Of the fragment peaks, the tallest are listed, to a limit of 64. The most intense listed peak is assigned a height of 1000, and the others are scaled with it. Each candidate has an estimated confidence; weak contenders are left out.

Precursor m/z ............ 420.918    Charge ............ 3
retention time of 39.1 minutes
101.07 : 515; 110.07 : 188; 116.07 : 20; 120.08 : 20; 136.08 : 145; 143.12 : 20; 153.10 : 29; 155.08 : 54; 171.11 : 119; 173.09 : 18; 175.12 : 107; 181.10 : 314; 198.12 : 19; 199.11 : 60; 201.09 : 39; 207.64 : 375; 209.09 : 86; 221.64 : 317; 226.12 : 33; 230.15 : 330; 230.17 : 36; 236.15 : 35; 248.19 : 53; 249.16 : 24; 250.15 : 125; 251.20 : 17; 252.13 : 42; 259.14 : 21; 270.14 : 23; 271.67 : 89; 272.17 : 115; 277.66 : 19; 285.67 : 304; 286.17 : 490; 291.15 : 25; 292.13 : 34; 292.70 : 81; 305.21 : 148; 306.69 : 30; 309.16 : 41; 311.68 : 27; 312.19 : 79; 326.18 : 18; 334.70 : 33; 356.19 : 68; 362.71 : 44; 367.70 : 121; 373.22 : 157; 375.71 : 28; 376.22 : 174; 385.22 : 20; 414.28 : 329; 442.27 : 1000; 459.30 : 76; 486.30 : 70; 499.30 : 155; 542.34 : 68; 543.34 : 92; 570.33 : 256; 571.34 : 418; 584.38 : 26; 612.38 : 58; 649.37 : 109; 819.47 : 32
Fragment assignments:
* 175.12 = y1 +R
* 373.22 = y3 +PT
* 486.30 = y4 +L
* 649.37 = y5 +Y
* 819.47 = y7 +GL
* 442.27 = b1 +(tmtpro)-H
* 221.64 = b1++
* 499.30 = b2 +G
* 250.15 = b2++
* 612.38 = b3 +L
* 306.69 = b3++
* 259.14 = y2-NH3
* 356.19 = y3-NH3
* 414.28 = a1
* 584.38 = a3
* 110.07 = immonium H
* 136.08 = immonium Y
* 305.21 = tag ion
Hits:
1. (tmtpro)-HGLYLPTR: secure
Modifications: a TMTpro tag on the N-terminus; Bond coverage: 6 of 7; Taxon: Homo sapiens; Precursor neutral mass: 1259.732 Da; Residues the ladder does not order: P6-T7

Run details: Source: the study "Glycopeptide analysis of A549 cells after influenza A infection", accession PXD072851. Conditions of this sample: organism: Homo sapiens; influenza A virus; strain: A549; material: cells; fraction: F13. Proteolysis: trypsin. Fragmentation was carried out by HCD.